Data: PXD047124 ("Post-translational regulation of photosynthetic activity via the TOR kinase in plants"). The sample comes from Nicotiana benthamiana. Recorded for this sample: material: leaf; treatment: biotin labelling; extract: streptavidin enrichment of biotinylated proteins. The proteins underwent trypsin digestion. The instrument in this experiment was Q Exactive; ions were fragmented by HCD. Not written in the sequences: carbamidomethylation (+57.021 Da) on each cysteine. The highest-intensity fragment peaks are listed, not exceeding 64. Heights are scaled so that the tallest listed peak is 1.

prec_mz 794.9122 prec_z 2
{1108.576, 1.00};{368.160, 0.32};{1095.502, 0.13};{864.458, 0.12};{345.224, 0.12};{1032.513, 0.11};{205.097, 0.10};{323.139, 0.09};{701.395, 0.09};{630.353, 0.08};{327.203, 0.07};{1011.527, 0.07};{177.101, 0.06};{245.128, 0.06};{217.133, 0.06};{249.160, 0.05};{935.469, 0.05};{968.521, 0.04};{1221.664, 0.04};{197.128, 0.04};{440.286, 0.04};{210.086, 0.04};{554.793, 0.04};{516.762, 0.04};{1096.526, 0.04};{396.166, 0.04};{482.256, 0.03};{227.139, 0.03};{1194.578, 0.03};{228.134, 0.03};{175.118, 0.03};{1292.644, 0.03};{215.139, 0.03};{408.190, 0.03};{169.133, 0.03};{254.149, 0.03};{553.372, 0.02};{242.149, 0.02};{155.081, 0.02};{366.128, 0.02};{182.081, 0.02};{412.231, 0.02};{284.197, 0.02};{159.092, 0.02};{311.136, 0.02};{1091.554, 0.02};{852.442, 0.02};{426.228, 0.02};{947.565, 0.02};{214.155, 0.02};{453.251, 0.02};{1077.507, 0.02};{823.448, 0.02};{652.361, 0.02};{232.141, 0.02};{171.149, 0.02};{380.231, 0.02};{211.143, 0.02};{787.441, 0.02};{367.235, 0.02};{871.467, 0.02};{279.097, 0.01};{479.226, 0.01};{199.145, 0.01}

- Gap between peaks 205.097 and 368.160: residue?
  Measured gap 163.063 versus residue mass 163.063: a match to tyrosine (Y).

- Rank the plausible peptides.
  GFYIPFYAGLDIGR - high

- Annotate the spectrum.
  1108.58 is y10, 368.16 is b3, 864.46 is y8, 345.22 is y3, 205.10 is b2, 701.40 is y7, 630.35 is y6, 1011.53 is y9, 177.10 is a2, 245.13 is PF internal, 217.13 is PF-CO internal, 1221.66 is y11, 554.79 is y10 2+, 175.12 is y1, 408.19 is PFY internal, 242.15 is AGL internal, 1091.55 is y10-NH3, 232.14 is y2, 211.14 is IP internal, 479.23 is PFYA internal

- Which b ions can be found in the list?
  b2 and b3.